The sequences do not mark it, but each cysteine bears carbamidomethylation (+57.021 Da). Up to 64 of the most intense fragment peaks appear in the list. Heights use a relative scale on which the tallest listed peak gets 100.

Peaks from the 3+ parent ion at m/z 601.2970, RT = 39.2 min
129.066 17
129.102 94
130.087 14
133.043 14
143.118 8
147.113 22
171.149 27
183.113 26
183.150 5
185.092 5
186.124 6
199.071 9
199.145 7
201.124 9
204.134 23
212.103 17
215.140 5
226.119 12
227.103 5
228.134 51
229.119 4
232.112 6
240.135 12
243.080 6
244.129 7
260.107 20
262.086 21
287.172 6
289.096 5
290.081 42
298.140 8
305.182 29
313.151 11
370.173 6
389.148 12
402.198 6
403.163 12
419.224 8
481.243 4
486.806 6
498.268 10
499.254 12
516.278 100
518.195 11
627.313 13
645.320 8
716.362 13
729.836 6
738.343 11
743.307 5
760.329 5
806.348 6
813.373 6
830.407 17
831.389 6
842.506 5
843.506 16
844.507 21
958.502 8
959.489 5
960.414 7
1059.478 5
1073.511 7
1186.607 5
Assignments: 147.113 = y1+, 204.134 = y2+, 305.182 = y3+, 419.224 = y4+, 516.278 = y5+, 645.320 = y6+, 716.362 = y7+, 830.407 = y8+, 958.502 = y9+, 1186.607 = y11+, 738.343 = y13++, 129.066 = b2+, 228.134 = b3+, 129.102 = y1-H2O+, 130.087 = y1-NH3+, 186.124 = y2-H2O+, 287.172 = y3-H2O+, 402.198 = y4-NH3+, 498.268 = y5-H2O+, 499.254 = y5-NH3+, 627.313 = y6-H2O+, 813.373 = y8-NH3+, 729.836 = y13-NH3++, 171.149 = int VV-CO, 199.145 = int VV, 201.124 = int LD-CO, 212.103 = int PN, 227.103 = int EP, 229.119 = int LD, 232.112 = int VC-CO, 244.129 = int DK, 260.107 = int VC, 262.086 = int CE-CO, 290.081 = int CE, 298.140 = int AEP, 313.151 = int PNT, 370.173 = int PNTG, 389.148 = int VCE, 403.163 = int CEL, 518.195 = int CELD, 133.043 = imm. C(cam)
Proposed sequence: GAVVCELDKNAEPNTGK
Certainty: 0.99
Theoretical neutral mass: 1800.8676 Da; Precursor mass error: +0.9 ppm; Share of listed intensity explained: 79%; Backbone bonds with an ion: 13 of 16; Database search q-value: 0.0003; Protein: Uncharacterized protein (TDE_2439, Q73JP3); Protein's organism: Treponema denticola

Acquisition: The sample material stems from Treponema denticola ATCC 35405. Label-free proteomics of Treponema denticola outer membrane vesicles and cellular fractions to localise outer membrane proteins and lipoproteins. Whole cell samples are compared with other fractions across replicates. Enzyme used for proteolysis: trypsin. Instrument: Q Exactive, HCD.